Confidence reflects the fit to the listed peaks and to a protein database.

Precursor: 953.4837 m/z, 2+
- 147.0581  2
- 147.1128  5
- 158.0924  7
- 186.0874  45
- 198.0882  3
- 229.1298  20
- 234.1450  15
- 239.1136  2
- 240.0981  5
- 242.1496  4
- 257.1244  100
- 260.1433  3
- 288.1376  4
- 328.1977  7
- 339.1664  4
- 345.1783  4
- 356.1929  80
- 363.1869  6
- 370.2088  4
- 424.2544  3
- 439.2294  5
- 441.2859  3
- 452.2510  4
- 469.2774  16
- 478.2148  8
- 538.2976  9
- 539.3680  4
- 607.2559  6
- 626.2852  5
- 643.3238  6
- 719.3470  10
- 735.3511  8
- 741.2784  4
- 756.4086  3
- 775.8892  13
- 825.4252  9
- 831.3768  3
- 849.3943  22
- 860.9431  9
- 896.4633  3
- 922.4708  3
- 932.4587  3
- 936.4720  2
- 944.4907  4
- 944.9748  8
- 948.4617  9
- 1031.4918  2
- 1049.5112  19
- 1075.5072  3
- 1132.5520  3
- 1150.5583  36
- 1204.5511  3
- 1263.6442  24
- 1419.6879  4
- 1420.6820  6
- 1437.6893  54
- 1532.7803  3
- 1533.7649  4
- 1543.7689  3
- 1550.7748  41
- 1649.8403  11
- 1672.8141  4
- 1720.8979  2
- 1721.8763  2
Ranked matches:
* NAAVIC[Propionamide]LTTVNKEDESK - probable
Modified residues: propionamide on C6; Chemical formula: C79H136N22O30S; Matched intensity: 90%; Bond coverage: 16 of 16; From protein: 60S ribosomal protein L7a (Esi_0043_0040, D8LN40); Location: 190-206
Assigned peaks:
147.1128: y1+
158.0924: a2+
186.0874: b2+
229.1298: a3+
234.1450: y2+
239.1136: b3-H2O+
240.0981: b3-NH3+
242.1496: internal-AAV
257.1244: b3+
260.1433: internal-IC[Propionamide]-CO
288.1376: internal-IC[Propionamide]
328.1977: a4+
339.1664: b4-NH3+
345.1783: y3-H2O+
356.1929: b4+
363.1869: y3+
452.2510: b5-NH3+
469.2774: b5+
478.2148: y4+
607.2559: y5+
643.3238: b6+
719.3470: y12++
735.3511: y6+
756.4086: b7+
775.8892: y13++
825.4252: y14++
831.3768: y7-H2O+
849.3943: y7+
860.9431: y15++
896.4633: y16++
944.9748: p-NH3++
948.4617: y8+
1031.4918: y9-H2O+
1049.5112: y9+
1132.5520: y10-H2O+
1150.5583: y10+
1263.6442: y11+
1419.6879: y12-H2O+
1420.6820: y12-H2O+ isotope
1437.6893: y12+
1543.7689: b14+
1550.7748: y13+
1649.8403: y14+
1672.8141: b15+

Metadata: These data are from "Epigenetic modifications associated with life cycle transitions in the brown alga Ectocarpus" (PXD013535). Species: Ectocarpus siliculosus. Sample details: strain: Ec32; material: histones from isolated nuclei; extract: acid-extracted histones, SDS-PAGE gel band, protease digest. Enzyme: trypsin. Fragmentation: HCD; instrument: Q Exactive HF-X.